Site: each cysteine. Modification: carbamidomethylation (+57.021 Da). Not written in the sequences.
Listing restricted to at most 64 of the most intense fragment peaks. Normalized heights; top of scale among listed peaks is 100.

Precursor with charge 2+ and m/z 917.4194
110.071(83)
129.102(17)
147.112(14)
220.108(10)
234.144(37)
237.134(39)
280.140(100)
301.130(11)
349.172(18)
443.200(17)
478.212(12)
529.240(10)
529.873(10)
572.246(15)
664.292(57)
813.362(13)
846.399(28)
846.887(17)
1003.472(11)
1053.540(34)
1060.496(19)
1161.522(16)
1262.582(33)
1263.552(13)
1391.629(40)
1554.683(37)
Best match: (carb)-VHYETTGPEIWEDSK
Est. probability: 85%
Next best: -
Modified residues: carbamylation on the N-terminus | Formula: C81H116N20O29 | Calculated monoisotopic mass: 1832.8217 Da | Precursor mass error: +1.4 ppm | Bonds covered: 12 of 14 | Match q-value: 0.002 | Measured neutral mass: 1832.824 Da | Order not fixed by the main ion series: V1-H2, P8-E9
Peak labels: 280.14 [b2], 110.07 [imm(H)], 664.29 [y5], 1391.63 [y12], 234.14 [y2], 1554.68 [y13], 1262.58 [y11], 1060.50 [y9], 349.17 [y3], 129.10 [y1-H2O], 443.20 [b3], 1161.52 [y10], 572.25 [b4], 147.11 [y1], 813.36 [b7-H2O], 478.21 [y4], 301.13 [int. HY], 1003.47 [y8], 529.24 [b9²⁺]

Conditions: Peptides were produced with trypsin as the protease. The experiment used Q Exactive as its mass spectrometer.